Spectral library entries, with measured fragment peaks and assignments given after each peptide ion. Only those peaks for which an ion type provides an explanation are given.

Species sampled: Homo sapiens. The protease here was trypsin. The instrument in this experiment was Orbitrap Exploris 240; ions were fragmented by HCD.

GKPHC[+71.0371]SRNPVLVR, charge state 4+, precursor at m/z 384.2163
110.071	50	imm(H)
112.087	14	imm(R-17)
158.092	12	y1-17
169.097	13	b2-17
175.118	87	y1
186.123	15	b2
210.621	9	b4^2
274.186	19	y2
387.271	100	y3
417.896	37	y10^3
419.210	10	b7^2
420.239	8	b4
450.249	16	y11^3
450.579	19	y11^3 13C
470.789	20	y8^2
476.232	46	b8^2
549.295	8	y9-17^2
557.809	64	y9^2
626.344	30	y10^2
626.842	37	y10^2 13C
ID confidence: 90%